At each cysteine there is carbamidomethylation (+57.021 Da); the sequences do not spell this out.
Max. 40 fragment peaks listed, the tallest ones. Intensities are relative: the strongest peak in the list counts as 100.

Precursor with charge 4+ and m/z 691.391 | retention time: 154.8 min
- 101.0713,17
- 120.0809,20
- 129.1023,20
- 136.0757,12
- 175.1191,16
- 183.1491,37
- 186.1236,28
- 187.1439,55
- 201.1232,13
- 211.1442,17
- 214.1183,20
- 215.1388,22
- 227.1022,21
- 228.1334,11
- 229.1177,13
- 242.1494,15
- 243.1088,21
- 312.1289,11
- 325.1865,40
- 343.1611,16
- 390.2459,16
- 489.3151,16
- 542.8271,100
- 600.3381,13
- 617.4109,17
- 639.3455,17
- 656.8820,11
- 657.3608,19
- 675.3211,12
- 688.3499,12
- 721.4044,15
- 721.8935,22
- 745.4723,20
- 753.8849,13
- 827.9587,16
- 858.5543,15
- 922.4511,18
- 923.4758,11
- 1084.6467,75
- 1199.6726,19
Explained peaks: y1 +R = 175.1191, y3 +KS = 390.2459, y4 +V = 489.3151, y5 +K = 617.4109, y6 +Q = 745.4723, y7 +I = 858.5543, y9 +PE = 1084.6467, y9++ = 542.8271, y10 +D = 1199.6726, y10++ = 600.3381, y11++ +I = 656.8820, y12++ +E = 721.4044, y14++ +NV = 827.9587, b2 +TI = 215.1388, b6 = 657.3608, b6-H2O = 639.3455, a2 = 187.1439, int PL-CO = 183.1491, int NV-CO = 186.1236, int SL = 201.1232, int PL = 211.1442, int NV = 214.1183, int PE = 227.1022, int IN = 228.1334, int VE = 229.1177, int LQ = 242.1494, int NQ = 243.1088, int PLN = 325.1865, int NVE = 343.1611, immonium Q = 101.0713
Candidate peptides:
1) TINQSLLQPLNVEIDPEIQKVKSR (confidence 0.99)
Modifications: none
Formula: C121H208N34O39
Bonds covered: 13 of 23
From protein: Keratin, type II cytoskeletal 1 (KRT1, P04264)
Residues: 156-179
Stretches of unproven order: T1-I2, N3-L6, L7-L10, N11-V12, P16-E17, K22-S23

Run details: The sample under study is from Homo sapiens. Experimental condition: material: primary fibroblasts; treatment: interleukin 1-beta; extract: cytoplasmic fraction; method: Q Exactive, data-dependent, label-free. These are HCD spectra.